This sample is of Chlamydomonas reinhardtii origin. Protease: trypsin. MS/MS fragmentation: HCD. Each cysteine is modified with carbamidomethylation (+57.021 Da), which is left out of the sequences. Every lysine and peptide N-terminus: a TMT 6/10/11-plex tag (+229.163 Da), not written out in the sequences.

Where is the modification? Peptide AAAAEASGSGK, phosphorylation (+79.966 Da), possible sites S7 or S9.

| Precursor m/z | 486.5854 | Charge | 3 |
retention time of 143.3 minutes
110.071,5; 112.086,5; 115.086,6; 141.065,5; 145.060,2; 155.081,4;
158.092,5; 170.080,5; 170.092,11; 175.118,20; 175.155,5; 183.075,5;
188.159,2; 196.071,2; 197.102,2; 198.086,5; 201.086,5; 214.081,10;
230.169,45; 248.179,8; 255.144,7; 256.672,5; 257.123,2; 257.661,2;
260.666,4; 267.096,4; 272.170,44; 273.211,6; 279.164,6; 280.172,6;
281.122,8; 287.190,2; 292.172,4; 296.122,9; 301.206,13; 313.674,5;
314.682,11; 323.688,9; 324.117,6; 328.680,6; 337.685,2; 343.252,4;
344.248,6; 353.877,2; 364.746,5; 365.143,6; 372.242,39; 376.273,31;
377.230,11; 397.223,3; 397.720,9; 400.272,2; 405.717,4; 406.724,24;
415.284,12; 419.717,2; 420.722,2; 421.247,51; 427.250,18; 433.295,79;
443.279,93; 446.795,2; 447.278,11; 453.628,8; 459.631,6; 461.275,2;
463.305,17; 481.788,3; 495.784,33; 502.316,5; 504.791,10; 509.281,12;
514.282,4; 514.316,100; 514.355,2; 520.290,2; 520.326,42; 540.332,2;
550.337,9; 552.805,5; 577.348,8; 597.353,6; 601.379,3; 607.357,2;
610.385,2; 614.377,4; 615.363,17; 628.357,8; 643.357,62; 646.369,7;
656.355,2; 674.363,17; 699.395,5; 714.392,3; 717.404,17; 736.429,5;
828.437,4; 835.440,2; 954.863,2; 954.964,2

A fit to y3(2+) at 260.666, y3 at 520.326 and y4 at 577.348 is obtained with S7 and not with S9. So it is S7: AAAAEAS(ph)GSGK.

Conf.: near certain
Interpreted peaks: 145.060 = int(GS) | 183.075 = int(AE-18) | 201.086 = int(AE) | 230.169 = cleaved tag | 260.666 = y3(2+) | 273.211 = a1 | 280.172 = y4-18(2+) | 301.206 = b1 | 323.688 = y5-98(2+) | 344.248 = a2 | 372.242 = b2 | 376.273 = y1 | 415.284 = a3 | 433.295 = y2 | 443.279 = b3 | 502.316 = y3-18 | 514.316 = b4 | 520.326 = y3 | 577.348 = y4 | 615.363 = a5 | 643.357 = b5 | 646.369 = y5-98 | 714.392 = b6 | 717.404 = y6-98